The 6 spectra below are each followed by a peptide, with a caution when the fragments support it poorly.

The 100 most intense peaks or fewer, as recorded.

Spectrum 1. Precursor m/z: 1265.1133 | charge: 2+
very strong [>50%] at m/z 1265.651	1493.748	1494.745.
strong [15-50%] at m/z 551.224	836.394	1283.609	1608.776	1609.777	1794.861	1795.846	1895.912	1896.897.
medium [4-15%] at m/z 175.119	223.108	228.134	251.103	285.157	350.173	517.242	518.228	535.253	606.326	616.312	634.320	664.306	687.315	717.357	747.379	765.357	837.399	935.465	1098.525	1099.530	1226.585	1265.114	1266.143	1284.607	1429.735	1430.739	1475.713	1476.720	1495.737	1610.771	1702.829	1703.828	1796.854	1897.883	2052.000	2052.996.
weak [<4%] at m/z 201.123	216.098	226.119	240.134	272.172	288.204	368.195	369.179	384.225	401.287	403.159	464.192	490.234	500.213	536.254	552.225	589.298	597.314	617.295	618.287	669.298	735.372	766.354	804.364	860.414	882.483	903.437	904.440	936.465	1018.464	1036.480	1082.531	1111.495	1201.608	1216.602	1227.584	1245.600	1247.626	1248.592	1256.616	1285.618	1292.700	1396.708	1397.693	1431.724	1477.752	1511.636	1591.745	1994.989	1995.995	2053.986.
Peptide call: SYVQGVTWDPLGQYVATLSC(pam)DR
Assignment confidence: likely, 75%
Could also be: -
Interpreted peaks: y13 (1493.748); y13 iso1 (1494.745); y16 (1895.912); y14 (1608.776); y14 iso1 (1609.777); y7 (836.394); y11 (1283.609); y15 (1794.861); y4 (551.224); y13 iso2 (1495.737); y6 (765.357); y9 (1098.525); b2 (251.103); y11 iso1 (1284.607); y18 (2052.000); y1 (175.119); y5 (664.306); y18 iso1 (2052.996); y8 (935.465); b5 (535.253); y14 iso2 (1610.771); a2 (223.108); b6 (634.320); p^2+ (1265.114); b3 (350.173); y9 iso1 (1099.530); b5-H2O (517.242); int. VQ (228.134); int. VQG (285.157); y10 (1226.585); a6 (606.326); y7 iso1 (837.399); b6-H2O (616.312); y13-NH3 (1476.720); b5-NH3 (518.228); y13^2+ (747.379); y13-H2O (1475.713); b7-H2O (717.357); int. TWDP (500.213); y8 iso1 (936.465); y3 (464.192); y12 (1396.708); y10 iso1 (1227.584); b8-H2O (903.437); p-NH3^2+ (1256.616); y6 iso1 (766.354); y17 (1994.989); b7 (735.372); y18 iso2 (2053.986); int. VT (201.123); y4 iso1 (552.225); b6-NH3 (617.295); b5 iso1 (536.254); y17 iso1 (1995.995); b9-H2O (1018.464); y11 iso2 (1285.618); int. VQGV (384.225); b9 (1036.480); y14-NH3 (1591.745); b8-H2O iso1 (904.440)

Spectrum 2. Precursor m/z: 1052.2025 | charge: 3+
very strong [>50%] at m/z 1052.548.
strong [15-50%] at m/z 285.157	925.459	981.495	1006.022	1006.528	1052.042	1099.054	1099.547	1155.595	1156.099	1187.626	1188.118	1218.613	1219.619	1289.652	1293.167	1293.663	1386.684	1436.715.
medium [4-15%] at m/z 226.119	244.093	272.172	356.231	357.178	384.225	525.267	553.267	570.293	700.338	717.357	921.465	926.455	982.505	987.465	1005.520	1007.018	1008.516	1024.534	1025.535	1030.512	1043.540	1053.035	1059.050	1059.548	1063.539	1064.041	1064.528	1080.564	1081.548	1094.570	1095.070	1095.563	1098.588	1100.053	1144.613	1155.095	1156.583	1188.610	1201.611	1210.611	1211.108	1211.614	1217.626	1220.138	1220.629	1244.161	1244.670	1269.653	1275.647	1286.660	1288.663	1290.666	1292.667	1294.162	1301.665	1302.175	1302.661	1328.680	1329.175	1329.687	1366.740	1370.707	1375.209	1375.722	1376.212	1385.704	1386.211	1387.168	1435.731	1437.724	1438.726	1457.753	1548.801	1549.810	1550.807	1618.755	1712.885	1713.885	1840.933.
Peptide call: LGNVDAFQLADGLQYIFAH(cam)VGQLTGMYR
Assignment confidence: likely, 75%
Could also be: -
Interpreted peaks: y12 (1436.715); y21^2+ (1219.619); y19^2+ (1099.054); y19^2+ iso1 (1099.547); y10 (1218.613); y20^2+ iso1 (1156.099); b3 (285.157); y22^2+ iso1 (1293.663); y22^2+ (1293.167); y8 (925.459); y17^2+ iso1 (1006.528); y17^2+ (1006.022); y11 (1289.652); y20^2+ (1155.595); y12 iso1 (1437.724); y24^2+ (1386.211); y13 (1549.810); y25^2+ (1435.731); y18^2+ (1063.539); y19^2+ iso2 (1100.053); y9 (1024.534); y23^2+ (1328.680); y21-NH3^2+ (1211.108); y14 (1712.885); y21-NH3^2+ iso1 (1211.614); a4 (356.231); y11 iso1 (1290.666); y22^2+ iso2 (1294.162); y23^2+ iso1 (1329.175); y8 iso1 (926.455); int. LADG (357.178); y18^2+ iso1 (1064.041); y23^2+ iso2 (1329.687); b4 (384.225); int. ADG (244.093); y21-H2O^2+ (1210.611); b12 (1201.611); y14 iso1 (1713.885); y12 iso2 (1438.726); b6-NH3 (553.267); b7-NH3 (700.338); y13 iso1 (1550.807); b7 (717.357); y9 iso1 (1025.535); y15 (1840.933); b6 (570.293)

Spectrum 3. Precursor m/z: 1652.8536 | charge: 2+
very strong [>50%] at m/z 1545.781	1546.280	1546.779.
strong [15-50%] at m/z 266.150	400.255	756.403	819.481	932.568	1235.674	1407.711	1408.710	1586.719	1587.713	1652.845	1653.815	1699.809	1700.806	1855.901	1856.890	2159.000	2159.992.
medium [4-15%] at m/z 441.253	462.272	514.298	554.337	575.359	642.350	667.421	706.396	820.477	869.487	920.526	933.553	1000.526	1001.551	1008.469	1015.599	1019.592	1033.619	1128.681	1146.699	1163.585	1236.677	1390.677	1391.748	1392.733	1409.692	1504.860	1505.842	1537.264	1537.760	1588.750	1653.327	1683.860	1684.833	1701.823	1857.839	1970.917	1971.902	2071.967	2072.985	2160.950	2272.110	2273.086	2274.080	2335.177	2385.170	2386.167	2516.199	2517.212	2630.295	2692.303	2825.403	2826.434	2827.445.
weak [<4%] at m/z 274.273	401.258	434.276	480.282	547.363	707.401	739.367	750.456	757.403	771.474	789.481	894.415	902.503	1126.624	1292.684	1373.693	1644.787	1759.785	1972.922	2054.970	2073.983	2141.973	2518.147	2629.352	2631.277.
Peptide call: TLPPAPVLMLLSTDGVLC(cam)P(ox)FYMINQNPGVK via the M+3 peak
Assignment confidence: near certain, 98%
Could also be: -
Formula: C150H241N35O42S3
Intensity explained: 19%
Taxon: Homo sapiens
Interpreted peaks: y4 (400.255); int. PPA (266.150); y7 (756.403); b5-H2O (462.272); int. PPAPVL (575.359); y5 (514.298); y9 (1000.526); y8 (869.487); b10 (1033.619); b9 (920.526); y10 (1163.585); int. PVLML (554.337); int. PVLMLL (667.421); b10-H2O (1015.599); y6 (642.350); int. PVLM (441.253); b11-H2O (1128.681); b11 (1146.699); y7 iso1 (757.403); y7-NH3 (739.367); b9-H2O (902.503); b5 (480.282); b8-H2O (771.474); b8 (789.481); y4 iso1 (401.258)

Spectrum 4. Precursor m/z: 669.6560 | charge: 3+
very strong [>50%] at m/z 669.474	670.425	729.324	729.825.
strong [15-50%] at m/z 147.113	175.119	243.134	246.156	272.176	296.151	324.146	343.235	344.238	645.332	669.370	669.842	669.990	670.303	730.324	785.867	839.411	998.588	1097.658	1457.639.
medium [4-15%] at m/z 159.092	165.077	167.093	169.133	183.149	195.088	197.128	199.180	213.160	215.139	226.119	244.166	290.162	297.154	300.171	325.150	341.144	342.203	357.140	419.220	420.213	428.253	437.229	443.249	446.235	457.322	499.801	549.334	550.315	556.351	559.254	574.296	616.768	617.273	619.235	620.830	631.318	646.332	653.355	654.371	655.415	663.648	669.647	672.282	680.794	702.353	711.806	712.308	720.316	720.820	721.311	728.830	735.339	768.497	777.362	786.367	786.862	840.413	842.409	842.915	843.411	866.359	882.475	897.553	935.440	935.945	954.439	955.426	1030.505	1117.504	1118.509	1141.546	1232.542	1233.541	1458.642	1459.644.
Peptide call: HWILPQDYDH(cam)AQAEAR
Assignment confidence: likely, 75%
Could also be: -
Interpreted peaks: y12^2+ (729.324); y12^2+ iso1 (729.825); b2 (324.146); a2 (296.151); y12 (1457.639); y12^2+ iso2 (730.324); y13^2+ (785.867); y7 (839.411); y2 (246.156); y6 (645.332); int. WI-CO (272.176); y1 (175.119); y13^2+ iso1 (786.367); b4 (550.315); int. WI (300.171); y12 iso1 (1458.642); b3 (437.229); y10 (1232.542); imm W (159.092); y8 (954.439); b3-H2O (419.220); y9 (1117.504); y12-H2O^2+ iso1 (720.820); y7 iso1 (840.413); y14^2+ (842.409); y7^2+ (420.213); int. PQD (341.144); b2 iso1 (325.150); int. PQ (226.119); y11-NH3^2+ (672.282); int. PQDYD (619.235); y5 (574.296); y14^2+ iso1 (842.915); y12-H2O^2+ (720.316); y13^2+ iso2 (786.862); y10 iso1 (1233.541); y10^2+ (616.768); a2 iso1 (297.154); y14^2+ iso2 (843.411); y9^2+ (559.254); y11^2+ (680.794); y12 iso2 (1459.644); y9 iso1 (1118.509); y10^2+ iso1 (617.273); y15^2+ iso1 (935.945); y6 iso1 (646.332); y15^2+ (935.440); y4 (446.235); p-H2O^3+ (663.648)

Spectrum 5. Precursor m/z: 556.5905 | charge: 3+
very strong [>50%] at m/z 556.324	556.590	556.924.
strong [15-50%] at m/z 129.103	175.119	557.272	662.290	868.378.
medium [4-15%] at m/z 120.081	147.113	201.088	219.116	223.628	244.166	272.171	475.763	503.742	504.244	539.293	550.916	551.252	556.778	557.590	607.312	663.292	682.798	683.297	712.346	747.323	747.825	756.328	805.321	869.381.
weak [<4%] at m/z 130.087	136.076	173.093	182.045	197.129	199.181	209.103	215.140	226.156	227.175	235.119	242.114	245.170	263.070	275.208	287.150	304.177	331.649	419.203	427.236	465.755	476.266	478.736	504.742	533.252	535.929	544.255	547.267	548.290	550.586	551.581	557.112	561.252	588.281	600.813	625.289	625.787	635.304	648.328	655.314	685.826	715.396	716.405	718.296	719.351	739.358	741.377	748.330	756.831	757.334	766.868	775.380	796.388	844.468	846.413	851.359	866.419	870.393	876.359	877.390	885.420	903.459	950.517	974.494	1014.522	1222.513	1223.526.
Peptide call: unidentified

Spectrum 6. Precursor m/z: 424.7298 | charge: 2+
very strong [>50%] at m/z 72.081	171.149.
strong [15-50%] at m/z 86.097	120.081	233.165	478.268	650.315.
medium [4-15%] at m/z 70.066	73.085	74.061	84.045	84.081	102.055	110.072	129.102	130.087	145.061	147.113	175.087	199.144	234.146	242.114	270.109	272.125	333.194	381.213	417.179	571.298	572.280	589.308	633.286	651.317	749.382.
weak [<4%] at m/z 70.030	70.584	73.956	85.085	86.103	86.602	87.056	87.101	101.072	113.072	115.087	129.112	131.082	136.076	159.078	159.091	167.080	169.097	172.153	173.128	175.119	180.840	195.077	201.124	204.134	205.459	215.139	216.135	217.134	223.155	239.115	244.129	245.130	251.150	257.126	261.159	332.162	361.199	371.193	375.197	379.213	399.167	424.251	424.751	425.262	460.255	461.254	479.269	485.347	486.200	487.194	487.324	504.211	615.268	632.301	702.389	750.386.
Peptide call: VVD(cam)PFSK
Assignment confidence: very likely, 90%
Could also be: -
Formula: C39H61N9O12
Precursor error: +1.3 ppm
Intensity explained: 67%
Taxon: Homo sapiens
Interpreted peaks: imm V (72.081); a2 (171.149); imm F (120.081); y5 (650.315); y4 (478.268); b2 (199.144); y1-H2O (129.102); imm P (70.066); imm K-NH3 (84.081); y2 (234.146); y1 (147.113); y6 (749.382); int. VD(cam) (272.125); y5 iso1 (651.317); int. D(cam)PF (417.179); y3 (381.213); y1-NH3 (130.087); int. D(cam)P (270.109); imm V iso1 (73.085); int. D(cam)P-CO (242.114); y5-NH3 (633.286); y5-H2O (632.301); y4 iso1 (479.269); y6^2+ (375.197); a2 iso1 (172.153); int. D(cam)PFS (504.211); int. PF-CO (217.134); y6 iso1 (750.386); y4-H2O (460.255); b3 (371.193); int. PF (245.130); int. PFS (332.162); y2-H2O (216.135); int. VD(cam)-CO (244.129); imm K-NH3 iso1 (85.085)

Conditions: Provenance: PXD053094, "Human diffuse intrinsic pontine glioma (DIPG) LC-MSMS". Species sampled: Homo sapiens. The study examines how H3.3K27M oncohistones drive CREB5/ID1 expression to sustain stem-like states in diffuse intrinsic pontine glioma cells, and how CREB5 cooperates with BRG1. Flag-tag immunoprecipitation coupled with mass spectrometry was used to identify interaction partners of a Flag-tagged bait, compared with an empty-vector control. Sample details: material: anti-Flag immunoprecipitate from whole-cell lysate; extract: Flag affinity pull-down, SDS-PAGE gel bands. Peptides were generated by digestion with trypsin. The peptide ions were fragmented by HCD; the mass spectrometer was Q Exactive HF.